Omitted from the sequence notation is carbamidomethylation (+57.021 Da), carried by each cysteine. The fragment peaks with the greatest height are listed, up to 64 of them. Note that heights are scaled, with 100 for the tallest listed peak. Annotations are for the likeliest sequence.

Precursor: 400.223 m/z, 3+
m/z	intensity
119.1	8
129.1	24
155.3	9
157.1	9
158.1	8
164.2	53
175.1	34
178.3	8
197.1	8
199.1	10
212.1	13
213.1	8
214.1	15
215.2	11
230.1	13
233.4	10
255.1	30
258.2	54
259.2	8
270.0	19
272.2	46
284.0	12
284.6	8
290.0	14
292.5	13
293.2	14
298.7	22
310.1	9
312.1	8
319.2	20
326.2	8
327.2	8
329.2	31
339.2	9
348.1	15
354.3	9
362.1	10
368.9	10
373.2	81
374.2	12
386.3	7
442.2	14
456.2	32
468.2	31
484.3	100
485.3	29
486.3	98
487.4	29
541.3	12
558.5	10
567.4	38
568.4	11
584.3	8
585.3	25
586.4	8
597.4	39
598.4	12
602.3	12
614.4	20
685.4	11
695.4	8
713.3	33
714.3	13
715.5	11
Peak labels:
mz,ion
175.1,y1 +R
272.2,y2 +P
373.2,y3 +T
486.3,y4 +L
614.4,y5 +Q
258.2,b2 +RT
484.3,b4 +PE
585.3,b5 +T
293.2,b5^2
713.3,b6 +Q
157.1,y1-18
129.1,a1
374.2,y3+i
485.3,b4+i
487.4,y4+i
586.4,b5+i
714.3,b6+i
Assignment: RTPETQLTPR (0.99)
PTMs: none; Calculated mass: 1197.6466 Da; Share of listed intensity explained: 48%; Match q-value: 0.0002

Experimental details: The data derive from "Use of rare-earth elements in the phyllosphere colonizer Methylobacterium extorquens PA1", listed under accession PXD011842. The analysed material came from Methylorubrum extorquens PA1. Conditions of this sample: strain: PA1; material: bacterial cells. Enzyme used for proteolysis: trypsin. Instrument used: Orbitrap Fusion. Fragmentation used: HCD. Low-resolution MS/MS; allow 0.5 m/z on fragment masses.